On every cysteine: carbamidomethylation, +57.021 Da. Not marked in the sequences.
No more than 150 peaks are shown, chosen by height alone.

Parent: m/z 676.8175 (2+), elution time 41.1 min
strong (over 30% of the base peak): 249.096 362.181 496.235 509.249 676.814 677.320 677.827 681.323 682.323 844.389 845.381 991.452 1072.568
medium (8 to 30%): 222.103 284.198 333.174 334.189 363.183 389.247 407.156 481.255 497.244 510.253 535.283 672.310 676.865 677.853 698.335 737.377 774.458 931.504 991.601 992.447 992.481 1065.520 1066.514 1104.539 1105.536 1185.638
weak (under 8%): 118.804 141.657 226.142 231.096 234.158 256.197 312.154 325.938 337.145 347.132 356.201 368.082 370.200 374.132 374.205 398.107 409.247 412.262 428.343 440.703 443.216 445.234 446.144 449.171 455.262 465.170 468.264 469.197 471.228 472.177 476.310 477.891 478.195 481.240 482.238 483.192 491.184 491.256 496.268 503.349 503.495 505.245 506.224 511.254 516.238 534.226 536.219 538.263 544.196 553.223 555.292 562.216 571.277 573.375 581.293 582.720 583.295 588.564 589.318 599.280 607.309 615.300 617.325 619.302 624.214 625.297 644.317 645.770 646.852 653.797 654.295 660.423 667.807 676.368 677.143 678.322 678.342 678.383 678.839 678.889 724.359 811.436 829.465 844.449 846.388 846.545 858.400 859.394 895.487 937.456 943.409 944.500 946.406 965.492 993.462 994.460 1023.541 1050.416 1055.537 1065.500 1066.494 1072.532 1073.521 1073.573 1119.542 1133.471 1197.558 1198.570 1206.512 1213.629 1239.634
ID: [Gln->pyro-Glu]-QHLFYGQYEGK - high, 99%
Modified residues: cyclisation to pyroglutamate on the N-terminus | Formula: C64H85N15O18 | Calculated mass: 1351.6197 Da | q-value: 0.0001 | Protein's organism: Homo sapiens
Peak annotations: {"249.096": "b2", "333.174": "y3", "334.189": "a3", "362.181": "b3", "363.183": "b3 isotope", "478.195": "int. GQYE", "481.240": "int. LFYG", "481.255": "a4", "496.235": "y4", "509.249": "b4", "510.253": "b4 isotope", "511.254": "b4 2nd isotope", "644.317": "a5", "654.295": "b5-H2O", "667.807": "prec-H2O++", "672.310": "b5", "676.814": "prec++", "677.320": "prec++ isotope", "677.827": "prec++ 2nd isotope", "681.323": "y6", "682.323": "y6 isotope", "844.389": "y7", "991.452": "y8", "992.447": "y8 isotope", "1104.539": "y9", "1105.536": "y9 isotope", "1206.512": "b10"}

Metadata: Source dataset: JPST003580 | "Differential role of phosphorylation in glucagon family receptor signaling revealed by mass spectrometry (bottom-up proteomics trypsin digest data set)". Sample: Homo sapiens. FreeStyle 293-F lysates; anti-FLAG (or streptavidin) enrichment on AssayMap Bravo; reduction, alkylation, trypsin/Lys-C digest; nanoElute C18 80 min gradient on timsTOF Pro, DDA-PASEF and DIA-PASEF; Mascot search and Skyline quantification. Experimental condition: strain: FreeStyle 293-F; material: cells; treatment: GIP (1-42); dose: 1 µM; time: 10 min. Cleavage enzyme: trypsin.